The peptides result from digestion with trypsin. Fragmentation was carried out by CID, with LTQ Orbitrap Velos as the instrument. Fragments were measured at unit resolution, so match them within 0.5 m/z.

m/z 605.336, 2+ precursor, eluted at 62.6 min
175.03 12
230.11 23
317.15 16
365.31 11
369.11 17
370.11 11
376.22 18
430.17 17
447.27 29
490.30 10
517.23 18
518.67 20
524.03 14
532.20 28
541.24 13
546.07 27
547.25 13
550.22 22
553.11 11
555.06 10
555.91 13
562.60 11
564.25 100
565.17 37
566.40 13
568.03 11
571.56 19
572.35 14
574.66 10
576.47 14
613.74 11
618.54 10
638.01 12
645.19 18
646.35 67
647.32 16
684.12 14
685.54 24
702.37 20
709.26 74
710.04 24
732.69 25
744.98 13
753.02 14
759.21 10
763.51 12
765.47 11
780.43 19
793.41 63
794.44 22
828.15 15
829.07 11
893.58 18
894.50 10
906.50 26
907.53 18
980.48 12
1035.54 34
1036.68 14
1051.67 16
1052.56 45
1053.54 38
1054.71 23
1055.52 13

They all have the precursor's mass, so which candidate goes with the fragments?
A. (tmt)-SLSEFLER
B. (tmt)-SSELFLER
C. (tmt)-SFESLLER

Option: A; peptide: (tmt)-SLSEFLER. Totals of matched b and y ions: 12 for A, 9 for B and 7 for C.

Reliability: very strong
Interpreted peaks:
mz,ion
175.03,y1
564.25,y4
780.43,y6
893.58,y7
447.27,y7++
317.15,b1
430.17,b2
517.23,b3
646.35,b4
793.41,b5
906.50,b6
1035.54,b7
765.47,a5
565.17,y4 isotope
647.32,b4 isotope
794.44,b5 isotope
894.50,y7 isotope
907.53,b6 isotope
1036.68,b7 isotope